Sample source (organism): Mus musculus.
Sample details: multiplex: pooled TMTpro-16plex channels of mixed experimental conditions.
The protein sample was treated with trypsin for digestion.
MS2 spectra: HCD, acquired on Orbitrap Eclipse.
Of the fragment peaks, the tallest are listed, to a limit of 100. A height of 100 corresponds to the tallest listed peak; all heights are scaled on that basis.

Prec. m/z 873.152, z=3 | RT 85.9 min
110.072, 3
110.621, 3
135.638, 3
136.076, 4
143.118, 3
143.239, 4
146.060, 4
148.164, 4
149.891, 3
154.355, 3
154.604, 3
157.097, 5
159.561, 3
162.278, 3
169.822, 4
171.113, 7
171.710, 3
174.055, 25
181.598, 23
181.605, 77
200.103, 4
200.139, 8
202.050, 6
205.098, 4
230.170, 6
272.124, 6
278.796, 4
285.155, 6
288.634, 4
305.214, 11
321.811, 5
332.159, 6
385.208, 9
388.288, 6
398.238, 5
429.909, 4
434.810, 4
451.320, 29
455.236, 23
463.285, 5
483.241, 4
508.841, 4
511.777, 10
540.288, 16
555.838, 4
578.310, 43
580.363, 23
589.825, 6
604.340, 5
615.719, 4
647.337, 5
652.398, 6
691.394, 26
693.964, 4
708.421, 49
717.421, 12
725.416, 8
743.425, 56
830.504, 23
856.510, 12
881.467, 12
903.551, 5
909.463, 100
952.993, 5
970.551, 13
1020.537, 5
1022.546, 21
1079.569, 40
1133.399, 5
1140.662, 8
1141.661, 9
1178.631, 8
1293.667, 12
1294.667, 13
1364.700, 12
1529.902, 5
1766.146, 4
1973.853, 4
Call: (+304.21)-GTDLW(+31.99)LGVDALGLNIYEK(+304.21)
Confidence: fairly high
Theoretical neutral mass: 2616.4296 Da; Intensity explained: 54%; Protein: Ezrin (Ezr, P26040); Protein positions: 213-230; Observed mass: 2616.434 Da; Order taken from the database: G1-T2, G12-L13
Peak annotations: 451.320 = y1 | 580.363 = y2 | 743.425 = y3 | 856.510 = y4 | 970.551 = y5 | 1140.662 = y7 | 463.285 = b2 | 578.310 = b3 | 691.394 = b4 | 909.463 = b5 | 1022.546 = b6 | 1079.569 = b7 | 1178.631 = b8 | 1293.667 = b9 | 1364.700 = b10 | 725.416 = y3-H2O | 881.467 = a5 | 143.118 = internal-LG-CO | 157.097 = internal-GV | 171.113 = internal-LG | 272.124 = internal-GVD | 285.155 = internal-GLN | 332.159 = internal-LW(+31.99) | 385.208 = internal-LGVD | 398.238 = internal-LGLN | 136.076 = imm(Y) | 305.214 = intact tag | 1141.661 = y7+i | 1294.667 = b9+i